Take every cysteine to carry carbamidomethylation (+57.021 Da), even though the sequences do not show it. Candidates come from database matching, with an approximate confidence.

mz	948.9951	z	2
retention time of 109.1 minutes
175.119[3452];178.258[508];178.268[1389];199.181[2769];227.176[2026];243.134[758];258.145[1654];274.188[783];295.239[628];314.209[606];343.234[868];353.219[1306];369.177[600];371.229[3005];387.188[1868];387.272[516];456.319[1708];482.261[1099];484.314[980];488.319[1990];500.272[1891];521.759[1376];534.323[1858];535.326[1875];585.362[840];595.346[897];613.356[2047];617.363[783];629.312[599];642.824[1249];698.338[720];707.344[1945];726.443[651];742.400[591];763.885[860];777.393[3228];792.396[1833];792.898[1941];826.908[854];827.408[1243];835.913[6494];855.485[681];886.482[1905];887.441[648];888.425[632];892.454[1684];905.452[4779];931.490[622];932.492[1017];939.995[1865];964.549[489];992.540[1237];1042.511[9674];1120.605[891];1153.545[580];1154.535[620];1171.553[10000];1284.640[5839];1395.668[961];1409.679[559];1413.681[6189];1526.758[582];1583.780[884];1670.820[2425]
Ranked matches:
#1 LLSGIEIEHQCETIVR [0.99]
Theoretical neutral mass: 1895.9775 Da | Precursor mass error: -1.0 ppm | Share of listed intensity explained: 88% | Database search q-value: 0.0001 | Species: Rhizobium etli | Measured neutral mass: 1895.976 Da | Order not fixed by the main ion series: none
Peak labels: 175.119 y1; 199.181 a2; 227.176 b2; 243.134 internal-IE; 258.145 internal-LSG; 274.188 y2; 314.209 b3; 343.234 a4; 353.219 b4-H2O; 371.229 b4; 387.188 internal-SGIE; 387.272 y3; 456.319 a5; 484.314 b5; 488.319 y4; 521.759 y8^2+; 585.362 a6; 595.346 b6-H2O; 613.356 b6; 617.363 y5; 642.824 y10^2+; 698.338 y11-H2O^2+; 707.344 y11^2+; 726.443 b7; 763.885 y12^2+; 777.393 y6; 792.396 y13^2+; 792.898 y13^2+ 13C; 826.908 y14-H2O^2+; 827.408 y14-NH3^2+; 835.913 y14^2+; 855.485 b8; 887.441 y7-H2O; 888.425 y7-NH3; 892.454 y15^2+; 905.452 y7; 939.995 precursor-H2O^2+; 964.549 a9; 992.540 b9; 1042.511 y8; 1120.605 b10; 1153.545 y9-H2O; 1154.535 y9-NH3; 1171.553 y9; 1284.640 y10; 1395.668 y11-H2O; 1409.679 b12; 1413.681 y11; 1526.758 y12; 1583.780 y13; 1670.820 y14

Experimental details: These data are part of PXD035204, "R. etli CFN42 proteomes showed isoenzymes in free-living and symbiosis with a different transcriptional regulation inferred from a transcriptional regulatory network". Sample species: Rhizobium etli CFN 42. The sample: strain: CFN42; material: free-living cells; setting: free-living culture; time: 6 h growth; medium: minimal medium with ammonium chloride and succinate. enzyme=trypsin. Data were collected with HCD fragmentation on LTQ.